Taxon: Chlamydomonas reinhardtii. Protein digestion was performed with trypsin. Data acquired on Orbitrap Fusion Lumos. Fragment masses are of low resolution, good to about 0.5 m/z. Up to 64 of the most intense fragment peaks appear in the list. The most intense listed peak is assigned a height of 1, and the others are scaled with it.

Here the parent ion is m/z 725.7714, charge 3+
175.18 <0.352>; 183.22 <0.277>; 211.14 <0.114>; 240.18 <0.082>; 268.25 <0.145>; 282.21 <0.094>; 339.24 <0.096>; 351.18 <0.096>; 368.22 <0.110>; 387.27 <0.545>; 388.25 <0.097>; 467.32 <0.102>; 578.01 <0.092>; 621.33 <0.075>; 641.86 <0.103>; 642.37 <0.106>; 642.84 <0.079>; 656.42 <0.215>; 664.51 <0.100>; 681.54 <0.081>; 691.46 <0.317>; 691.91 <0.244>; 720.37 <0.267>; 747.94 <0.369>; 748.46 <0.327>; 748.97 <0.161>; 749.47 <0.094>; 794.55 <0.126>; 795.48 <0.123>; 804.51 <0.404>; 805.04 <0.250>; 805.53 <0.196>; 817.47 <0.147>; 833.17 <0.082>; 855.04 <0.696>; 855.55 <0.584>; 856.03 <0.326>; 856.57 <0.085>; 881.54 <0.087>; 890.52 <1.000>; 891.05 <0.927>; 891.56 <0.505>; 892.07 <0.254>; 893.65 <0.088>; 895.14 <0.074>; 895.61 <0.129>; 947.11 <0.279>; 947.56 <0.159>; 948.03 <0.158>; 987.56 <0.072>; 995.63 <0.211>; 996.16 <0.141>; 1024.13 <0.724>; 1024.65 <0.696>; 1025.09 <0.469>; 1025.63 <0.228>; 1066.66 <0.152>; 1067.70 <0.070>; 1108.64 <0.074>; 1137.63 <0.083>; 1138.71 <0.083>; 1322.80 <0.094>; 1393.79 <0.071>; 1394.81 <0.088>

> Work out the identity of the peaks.
| m/z | ion |
|---|---|
| 175.18 | y1 |
| 387.27 | y3 |
| 656.42 | y6 |
| 578.01 | y11^2 |
| 641.86 | y12^2 |
| 691.46 | y13^2 |
| 747.94 | y14^2 |
| 804.51 | y15^2 |
| 855.04 | y16^2 |
| 890.52 | y17^2 |
| 947.11 | y18^2 |
| 995.63 | y19^2 |
| 1024.13 | y20^2 |
| 467.32 | b5 |
| 681.54 | b7 |
| 794.55 | b8 |
| 893.65 | b9 |
| 895.14 | b18^2 |
| 1066.66 | y10-NH3 |
| 1137.63 | y11-NH3 |
| 881.54 | y17-H2O^2 |
| 368.22 | a4 |
| 664.51 | b7-NH3 or y19^3 |
| 388.25 | y3 isotope |
| 1067.70 | y10-NH3 isotope |

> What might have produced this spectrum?
KGPIATLLVQAGTLRPGDIVR 0.99

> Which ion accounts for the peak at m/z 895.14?
m/z 895.14 is assigned as b18^2, that is, the first 18 residues (KGPIATLLVQAGTLRPGD), charge 2+.